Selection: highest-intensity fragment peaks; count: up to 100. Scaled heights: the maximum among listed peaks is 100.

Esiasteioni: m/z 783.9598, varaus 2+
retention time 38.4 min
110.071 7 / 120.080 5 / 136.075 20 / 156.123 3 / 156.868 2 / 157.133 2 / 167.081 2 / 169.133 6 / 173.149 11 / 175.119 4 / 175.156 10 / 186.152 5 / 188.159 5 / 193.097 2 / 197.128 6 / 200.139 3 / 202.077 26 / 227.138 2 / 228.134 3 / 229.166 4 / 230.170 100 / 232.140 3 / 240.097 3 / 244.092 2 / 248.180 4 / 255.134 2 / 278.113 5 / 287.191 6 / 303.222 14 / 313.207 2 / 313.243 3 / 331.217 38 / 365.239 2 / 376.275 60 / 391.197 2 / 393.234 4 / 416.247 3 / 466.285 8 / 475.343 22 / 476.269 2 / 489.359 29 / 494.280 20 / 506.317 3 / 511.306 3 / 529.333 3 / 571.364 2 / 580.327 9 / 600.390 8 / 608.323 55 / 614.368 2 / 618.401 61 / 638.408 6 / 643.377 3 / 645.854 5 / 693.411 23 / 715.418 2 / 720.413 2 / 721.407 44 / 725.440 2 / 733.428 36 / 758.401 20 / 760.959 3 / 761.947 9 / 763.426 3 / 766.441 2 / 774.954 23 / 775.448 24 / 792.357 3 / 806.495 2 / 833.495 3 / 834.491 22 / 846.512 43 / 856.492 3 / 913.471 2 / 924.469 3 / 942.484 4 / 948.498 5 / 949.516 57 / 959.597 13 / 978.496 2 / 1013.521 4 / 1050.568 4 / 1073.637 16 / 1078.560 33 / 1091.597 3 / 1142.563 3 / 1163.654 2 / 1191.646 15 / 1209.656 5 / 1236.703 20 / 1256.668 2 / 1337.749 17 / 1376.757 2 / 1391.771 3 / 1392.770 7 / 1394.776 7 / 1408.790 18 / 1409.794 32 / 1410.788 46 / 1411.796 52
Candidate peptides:
1) [TMT6plex]-TYNIIDELK[TMT6plex] (prob. 99%)
PTMs: a TMT 6/10/11-plex tag on the N-terminus and a TMT 6/10/11-plex tag on K9; Monoisotopic mass: 1565.9071 Da; Explained intensity: 64%; Bonds covered: 8 of 8; Termini: one end was not made by the enzyme
Annotation: 136.08 immonium Y, 200.14 int. NI-CO, 228.13 int. NI, 230.17 whole tag, 278.11 int. YN, 303.22 a1+, 331.22 b1+, 376.28 y1+, 391.20 int. YNI, 466.29 a2+, 476.27 b2-H2O+, 489.36 y2+, 494.28 b2+, 580.33 a3+, 600.39 y3-H2O+, 608.32 b3+, 618.40 y3+, 693.41 a4+, 715.42 y4-H2O+, 721.41 b4+, 733.43 y4+, 774.95 precursor-H2O++, 775.45 precursor-NH3++, 806.50 a5+, 834.49 b5+, 846.51 y5+, 949.52 b6+, 959.60 y6+, 1050.57 a7+, 1073.64 y7+, 1078.56 b7+, 1163.65 a8+, 1191.65 b8+, 1236.70 y8+

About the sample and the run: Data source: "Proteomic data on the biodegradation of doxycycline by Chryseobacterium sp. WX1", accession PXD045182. Source species: Chryseobacterium sp. P567. Experimental condition: strain: WX1; material: cells; time: 24 h; medium: doxycycline degradation medium. The digest was prepared with trypsin. Instrument = Orbitrap Exploris 480; fragmentation = HCD.